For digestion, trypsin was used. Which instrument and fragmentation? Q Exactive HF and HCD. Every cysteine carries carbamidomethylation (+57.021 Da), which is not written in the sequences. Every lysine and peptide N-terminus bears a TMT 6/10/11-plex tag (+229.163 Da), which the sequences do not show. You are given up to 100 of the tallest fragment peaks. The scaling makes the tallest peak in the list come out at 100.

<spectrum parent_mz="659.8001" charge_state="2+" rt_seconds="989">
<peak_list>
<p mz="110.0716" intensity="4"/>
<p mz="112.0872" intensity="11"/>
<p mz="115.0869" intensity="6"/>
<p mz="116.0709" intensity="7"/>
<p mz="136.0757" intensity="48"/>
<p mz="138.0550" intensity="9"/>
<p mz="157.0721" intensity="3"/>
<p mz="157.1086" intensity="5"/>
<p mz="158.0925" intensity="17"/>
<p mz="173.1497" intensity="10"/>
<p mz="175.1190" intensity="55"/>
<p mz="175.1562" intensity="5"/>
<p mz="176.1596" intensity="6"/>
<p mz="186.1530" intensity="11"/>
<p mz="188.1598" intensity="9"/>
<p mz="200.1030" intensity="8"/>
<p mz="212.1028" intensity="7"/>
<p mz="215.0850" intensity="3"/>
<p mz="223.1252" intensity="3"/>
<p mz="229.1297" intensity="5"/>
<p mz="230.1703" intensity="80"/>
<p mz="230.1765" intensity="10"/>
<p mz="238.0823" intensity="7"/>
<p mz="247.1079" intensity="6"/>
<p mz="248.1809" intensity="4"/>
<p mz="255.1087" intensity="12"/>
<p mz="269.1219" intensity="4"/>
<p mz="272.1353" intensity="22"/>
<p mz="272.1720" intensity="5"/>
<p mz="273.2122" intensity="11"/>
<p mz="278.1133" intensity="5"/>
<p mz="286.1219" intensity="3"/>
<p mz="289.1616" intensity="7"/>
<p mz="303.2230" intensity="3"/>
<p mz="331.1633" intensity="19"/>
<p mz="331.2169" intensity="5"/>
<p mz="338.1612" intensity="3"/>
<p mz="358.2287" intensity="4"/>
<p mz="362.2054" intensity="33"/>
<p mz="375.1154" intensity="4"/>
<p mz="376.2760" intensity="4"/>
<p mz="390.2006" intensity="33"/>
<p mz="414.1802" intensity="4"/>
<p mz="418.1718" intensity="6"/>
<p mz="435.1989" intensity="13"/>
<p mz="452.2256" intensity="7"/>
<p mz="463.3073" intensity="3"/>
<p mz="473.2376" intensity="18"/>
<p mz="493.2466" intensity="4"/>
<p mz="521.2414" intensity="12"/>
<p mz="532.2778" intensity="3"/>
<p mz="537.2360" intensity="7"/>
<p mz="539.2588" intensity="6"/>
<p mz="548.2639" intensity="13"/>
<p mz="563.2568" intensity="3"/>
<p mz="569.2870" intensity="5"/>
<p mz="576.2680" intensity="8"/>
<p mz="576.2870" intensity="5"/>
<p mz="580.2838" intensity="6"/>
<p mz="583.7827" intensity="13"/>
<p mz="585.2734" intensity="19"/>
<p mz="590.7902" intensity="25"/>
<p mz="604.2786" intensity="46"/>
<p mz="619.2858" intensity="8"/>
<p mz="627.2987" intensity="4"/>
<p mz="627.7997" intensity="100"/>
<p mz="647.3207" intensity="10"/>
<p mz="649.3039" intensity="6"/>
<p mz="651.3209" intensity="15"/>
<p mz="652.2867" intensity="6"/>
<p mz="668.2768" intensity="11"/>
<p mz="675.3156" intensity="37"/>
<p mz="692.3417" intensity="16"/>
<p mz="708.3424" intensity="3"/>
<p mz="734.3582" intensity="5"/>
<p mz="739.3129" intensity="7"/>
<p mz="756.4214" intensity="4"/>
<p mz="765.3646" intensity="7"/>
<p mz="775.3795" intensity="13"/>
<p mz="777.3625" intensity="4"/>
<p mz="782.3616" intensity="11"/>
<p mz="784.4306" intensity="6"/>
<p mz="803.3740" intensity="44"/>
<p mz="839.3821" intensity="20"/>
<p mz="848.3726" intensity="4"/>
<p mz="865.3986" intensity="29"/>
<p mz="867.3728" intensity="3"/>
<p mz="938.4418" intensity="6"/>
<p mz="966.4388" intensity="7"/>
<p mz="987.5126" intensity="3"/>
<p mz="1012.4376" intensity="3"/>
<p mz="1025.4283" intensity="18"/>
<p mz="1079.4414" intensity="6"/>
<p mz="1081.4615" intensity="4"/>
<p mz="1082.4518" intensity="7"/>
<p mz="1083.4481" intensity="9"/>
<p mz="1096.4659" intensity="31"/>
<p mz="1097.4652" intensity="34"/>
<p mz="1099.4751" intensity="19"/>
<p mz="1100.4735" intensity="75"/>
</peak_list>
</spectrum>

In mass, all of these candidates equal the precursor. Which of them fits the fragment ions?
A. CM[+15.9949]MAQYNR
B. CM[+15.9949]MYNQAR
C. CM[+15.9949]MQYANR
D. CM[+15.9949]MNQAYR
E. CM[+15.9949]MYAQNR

A, which is CM[+15.9949]MAQYNR.

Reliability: 95%
Lower-ranked matches: CMM[+15.9949]AQYNR - 5%
Assignments (top candidate): 112.09 = imm(R-NH3), 136.08 = imm(Y), 157.11 = y1-H2O, 158.09 = y1-NH3, 175.12 = y1, 230.17 = intact tag, 272.14 = y2-NH3, 289.16 = y2, 362.21 = a1, 390.20 = b1, 435.20 = y3-NH3, 452.23 = y3, 473.24 = b2-CH4SO, 537.24 = b2, 563.26 = y4-NH3, 580.28 = y4, 604.28 = b3-CH4SO, 627.80 = prec-CH4SO^2+, 651.32 = y5, 668.28 = b3, 675.32 = b4-CH4SO, 739.31 = b4, 782.36 = y6, 803.37 = b5-CH4SO, 839.38 = a5, 865.40 = y7-CH4SO, 867.37 = b5, 966.44 = b6-CH4SO